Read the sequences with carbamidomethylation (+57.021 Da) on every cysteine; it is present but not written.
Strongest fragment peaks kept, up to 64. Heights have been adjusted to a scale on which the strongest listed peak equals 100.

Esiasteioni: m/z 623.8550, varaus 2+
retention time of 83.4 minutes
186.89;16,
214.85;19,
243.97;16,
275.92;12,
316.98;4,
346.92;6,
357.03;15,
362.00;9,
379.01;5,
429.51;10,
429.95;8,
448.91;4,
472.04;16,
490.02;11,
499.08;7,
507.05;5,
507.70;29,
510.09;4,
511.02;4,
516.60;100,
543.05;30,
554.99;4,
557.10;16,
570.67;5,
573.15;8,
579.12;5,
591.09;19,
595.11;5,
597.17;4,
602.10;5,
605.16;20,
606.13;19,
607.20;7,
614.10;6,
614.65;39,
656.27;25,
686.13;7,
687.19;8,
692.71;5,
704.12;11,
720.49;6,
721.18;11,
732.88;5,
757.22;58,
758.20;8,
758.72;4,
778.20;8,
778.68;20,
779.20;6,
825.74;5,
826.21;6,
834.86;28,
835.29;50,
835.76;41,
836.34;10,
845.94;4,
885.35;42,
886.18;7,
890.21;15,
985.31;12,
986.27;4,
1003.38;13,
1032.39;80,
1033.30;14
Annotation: 186.89 a2 | 214.85 b2 | 243.97 y2 | 357.03 y3 | 362.00 b3 | 379.01 y7++ | 472.04 y4 or b4-H2O | 490.02 b4 | 507.70 y9-H2O++ | 516.60 y9++ | 543.05 y5 | 573.15 y10++ or b5-H2O | 591.09 b5 | 614.65 precursor-H2O++ | 656.27 y6 | 686.13 b6-H2O | 687.19 b6-NH3 | 704.12 b6 | 757.22 y7 | 885.35 y8 | 886.18 y8 iso1 | 890.21 b8 | 985.31 b9-H2O | 1003.38 b9 | 1032.39 y9 | 1033.30 y9 iso1
Leading candidate: TLFQTIADLPK
Certainty: 99%
Modifications: none | Calculated mass: 1245.6969 Da | Error: -1.2 ppm | Share of listed intensity explained: 62% | Backbone bonds with an ion: 7 of 10 | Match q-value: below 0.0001 | Precursor neutral mass: 1245.695 Da

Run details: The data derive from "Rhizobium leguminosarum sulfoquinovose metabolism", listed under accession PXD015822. Organism of origin: Rhizobium cf. leguminosarum. Experimental condition: material: whole cell lysate; treatment: sulfoquinovose. The peptides result from digestion with trypsin. Instrument: LTQ Orbitrap Elite, CID. MS2 resolution: low (0.5 m/z tolerance).